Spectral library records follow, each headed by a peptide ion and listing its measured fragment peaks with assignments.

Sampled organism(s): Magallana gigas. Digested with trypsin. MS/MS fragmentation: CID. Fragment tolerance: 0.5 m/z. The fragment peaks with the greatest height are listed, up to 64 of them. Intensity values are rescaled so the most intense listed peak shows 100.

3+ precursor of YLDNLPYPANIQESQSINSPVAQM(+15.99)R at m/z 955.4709
(457.4 7)
(521.5 17)
(558.3 9)
(602.2 12) b5-NH3 or y5-H2O
(619.3 30) b5
(620.5 6) b5 iso1
(678.1 6)
(717.4 42) y6
(718.4 10) y6 iso1
(795.9 9) y14++
(796.6 7)
(804.4 26) y7
(852.7 6) y15++
(862.3 21) b7-NH3
(879.4 39) b7
(880.4 12) b7 iso1
(886.5 6)
(894.0 9)
(905.6 13)
(909.4 19) y16++
(917.1 7)
(918.5 45) y8
(919.7 7) y8 iso1
(921.8 9)
(923.1 16)
(924.3 6)
(928.6 12)
(929.5 9)
(931.2 8)
(934.5 12)
(938.2 100)
(941.1 7)
(943.9 19)
(944.6 6)
(984.7 9) y18-H2O++
(985.6 6)
(993.7 95) y18++
(996.0 6)
(1014.5 6) y9-NH3
(1020.5 9)
(1022.7 10)
(1023.5 7)
(1030.4 8)
(1031.5 10) y9
(1047.5 9) b9
(1065.9 11)
(1074.7 38) b19++
(1085.8 6)
(1106.0 6)
(1114.8 77)
(1115.6 16)
(1118.7 9) y10
(1123.5 79) y20++ or b20++
(1124.2 41)
(1142.6 11)
(1143.6 17) b10-H2O
(1172.7 43) b21++
(1182.6 11)
(1208.6 9)
(1257.6 8) b11-NH3
(1274.6 7) b11
(1345.8 10) b24++
(1351.5 9) y24++
(1465.9 6)
Match probability: 99%

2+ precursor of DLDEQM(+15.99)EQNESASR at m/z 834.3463
(262.3 14) y2
(333.3 16) y3
(373.3 9)
(420.4 68) y4
(549.3 37) y5
(557.7 13)
(589.6 9)
(598.3 12) y10++
(645.6 11)
(647.7 9)
(662.8 24) y11++
(663.5 73) y6
(664.5 9) y6 iso1
(688.6 10)
(711.8 43)
(712.4 22)
(720.4 82) y12++ or a6
(721.2 14)
(731.1 17) b6-NH3
(748.4 29) b6
(749.4 10) b6 iso1
(770.5 15)
(773.2 9)
(774.3 19) y7-NH3
(777.1 11) y13++
(791.4 55) y7
(792.3 9) y7 iso1
(793.7 21)
(802.6 36)
(803.8 9)
(807.7 11)
(812.7 11)
(815.6 12)
(816.7 100)
(817.4 32)
(820.4 12)
(823.0 11)
(825.1 42) prec-H2O++
(825.9 17)
(877.3 22) b7
(892.7 8)
(920.5 61) y8
(921.6 8) y8 iso1
(1005.3 38) b8
(1006.5 9)
(1067.5 50) y9
(1068.5 16) y9 iso1
(1102.3 11) b9-NH3
(1119.4 18) b9
(1178.6 12) y10-NH3
(1195.4 25) y10
(1196.4 14) y10 iso1
(1231.5 10) b10-NH3
(1248.4 42) b10
(1249.4 14) b10 iso1
(1307.6 8)
(1335.5 26) b11
(1336.6 8) b11 iso1
(1388.6 11) b12-H2O
(1389.7 14) b12-NH3
(1406.5 21) b12
(1407.4 15) b12 iso1
(1493.3 13)
(1494.4 11)
Match probability: 99%

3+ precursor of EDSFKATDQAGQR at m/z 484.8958
(175.2 5) y1
(216.2 2)
(235.3 15)
(246.3 2)
(263.0 13)
(271.4 2)
(280.2 5)
(303.4 3) y2
(311.4 2)
(329.3 3)
(337.7 4)
(360.3 44) y3
(361.3 4) y3 iso1
(371.5 3)
(381.4 5)
(402.5 2)
(416.3 2)
(420.2 3)
(425.0 2)
(431.3 22) y4
(432.5 5) y4 iso1
(438.8 4)
(439.5 2)
(440.5 3)
(441.3 3)
(447.2 3)
(448.3 2)
(450.4 3)
(451.6 3)
(452.5 5)
(455.0 3)
(456.5 2)
(457.6 4)
(461.3 9) b4-H2O
(462.5 2)
(466.3 27)
(467.3 50)
(468.3 10)
(469.8 5)
(473.0 100)
(475.6 59)
(476.5 26)
(478.3 3)
(493.9 7)
(502.9 13) b9-H2O++
(529.5 9)
(538.4 60) b10-H2O++
(542.3 2)
(559.4 5) y5
(566.9 4)
(576.7 2)
(604.9 9) y11++
(611.3 3)
(612.6 5)
(619.3 3)
(660.3 5)
(661.3 2)
(662.5 2)
(674.4 5) y6
(706.4 40)
(707.5 11)
(761.3 7)
(876.3 5)
(1004.4 4)
Match probability: 99%

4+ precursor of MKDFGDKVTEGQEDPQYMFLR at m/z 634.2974
(226.2 6)
(365.4 8) y5++
(435.4 29) y3
(436.4 5) y3 iso1
(469.6 8)
(477.8 64) y7++
(478.5 23)
(489.6 4)
(521.8 5)
(527.9 18) b14+++
(535.5 4) y8++
(560.2 10) b15+++
(565.8 11)
(566.4 36) y4
(567.3 8) y4 iso1
(576.5 6) b10++
(590.4 7)
(593.5 8)
(597.0 6)
(602.3 6)
(602.9 44) b16+++
(606.1 4)
(616.2 7)
(617.3 15)
(618.9 10)
(620.2 5)
(621.5 5)
(622.5 7)
(623.3 7)
(624.9 9)
(625.8 21)
(651.1 6)
(657.4 61) b17+++
(669.0 13) b12++
(694.9 4)
(701.0 19) b18+++
(729.4 39) y5
(730.4 16) y5 iso1
(733.7 12) b13++
(736.5 6)
(739.3 6)
(750.0 11) b19+++
(756.1 3)
(777.9 7)
(781.9 6)
(782.7 6)
(787.4 9) b20+++
(791.0 100) b14++
(791.6 92)
(829.0 15)
(829.6 14)
(839.4 5)
(840.2 5)
(844.1 14)
(845.0 8)
(857.5 3) y6
(894.8 10)
(903.8 73) b16++
(904.7 8)
(954.5 7) y7
(955.6 3) y7 iso1
(985.3 30) b17++
(986.2 3)
(1050.3 4)
Match probability: 99%

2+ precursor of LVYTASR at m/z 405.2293
(185.2 14) a2
(204.1 1)
(213.1 20) b2
(221.2 2)
(249.2 2)
(262.3 2) y2
(299.2 2) y5++
(331.1 2)
(333.2 4) y3
(370.3 1)
(376.3 2) b3
(387.3 6)
(388.3 14)
(396.3 15) prec-H2O++
(397.1 1)
(434.4 8) y4
(447.3 2)
(477.3 2) b4
(560.4 5)
(561.5 2)
(579.5 2)
(597.4 100) y5
(598.4 6) y5 iso1
(696.4 1)
Match probability: 99%